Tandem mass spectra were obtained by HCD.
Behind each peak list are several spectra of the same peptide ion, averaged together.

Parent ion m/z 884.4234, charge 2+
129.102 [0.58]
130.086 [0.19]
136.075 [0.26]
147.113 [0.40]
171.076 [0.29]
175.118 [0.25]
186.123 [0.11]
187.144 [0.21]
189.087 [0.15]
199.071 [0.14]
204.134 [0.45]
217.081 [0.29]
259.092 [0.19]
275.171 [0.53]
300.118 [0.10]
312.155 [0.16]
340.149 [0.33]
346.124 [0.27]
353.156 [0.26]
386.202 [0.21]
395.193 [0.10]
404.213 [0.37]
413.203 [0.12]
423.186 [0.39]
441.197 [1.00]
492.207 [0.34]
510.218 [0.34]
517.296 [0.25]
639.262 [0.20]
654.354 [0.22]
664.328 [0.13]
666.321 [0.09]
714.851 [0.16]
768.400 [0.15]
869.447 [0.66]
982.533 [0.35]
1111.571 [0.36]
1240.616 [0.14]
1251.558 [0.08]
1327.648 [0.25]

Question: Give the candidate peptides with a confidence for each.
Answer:
1. Q(-17.03)DLTSEEITNHIEAGK - 99%

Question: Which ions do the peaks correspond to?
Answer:
129.102	y1-H2O
130.086	y1-NH3
147.113	y1
171.076	int(TS-H2O)
186.123	y2-H2O
189.087	int(TS)
199.071	a2
204.134	y2
217.081	int(SE)
259.092	int(EE)
275.171	y3
312.155	a3
340.149	b3
346.124	int(SEE)
353.156	int(TNH)
386.202	y4-H2O
404.213	y4
413.203	a4
423.186	b4-H2O
441.197	b4
510.218	b5-H2O
517.296	y5
639.262	b6-H2O
654.354	y6
664.328	y12 2+
714.851	y13 2+
768.400	y7
869.447	y8
982.533	y9
1111.571	y10
1240.616	y11
1327.648	y12

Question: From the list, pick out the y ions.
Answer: y1, y2, y3, y4, y5, y6, y7, y8, y9, y10, y11, y12 and y13.

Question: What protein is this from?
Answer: Recombination-associated protein RdgC (rdgC, P36767), residues 212 to 227.